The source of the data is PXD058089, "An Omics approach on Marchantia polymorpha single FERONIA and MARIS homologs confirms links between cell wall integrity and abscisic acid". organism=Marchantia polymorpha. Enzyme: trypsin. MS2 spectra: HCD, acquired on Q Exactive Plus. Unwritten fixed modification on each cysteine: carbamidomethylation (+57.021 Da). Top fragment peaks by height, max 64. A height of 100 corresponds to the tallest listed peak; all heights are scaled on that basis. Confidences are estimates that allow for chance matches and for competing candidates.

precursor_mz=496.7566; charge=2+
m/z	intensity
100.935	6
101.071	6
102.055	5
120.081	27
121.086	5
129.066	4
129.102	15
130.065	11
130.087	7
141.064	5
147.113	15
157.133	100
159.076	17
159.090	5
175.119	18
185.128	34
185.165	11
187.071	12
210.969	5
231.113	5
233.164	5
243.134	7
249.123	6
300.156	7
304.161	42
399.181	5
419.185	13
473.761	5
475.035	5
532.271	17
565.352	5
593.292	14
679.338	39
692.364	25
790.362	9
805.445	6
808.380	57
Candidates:
#1 ALEFLDER - 99%
Modified residues: none | Molecular formula: C44H69N11O15 | Explained intensity: 63% | Backbone bonds with an ion: 6 of 7 | Measured neutral mass: 991.499 Da
Fragment annotation: [(102.06, "imm. E"), (120.08, "imm. F"), (121.09, "imm. F M+1"), (157.13, "a2"), (175.12, "y1"), (185.13, "b2"), (243.13, "LE internal"), (304.16, "y2"), (419.19, "y3"), (532.27, "y4"), (679.34, "y5"), (808.38, "y6")]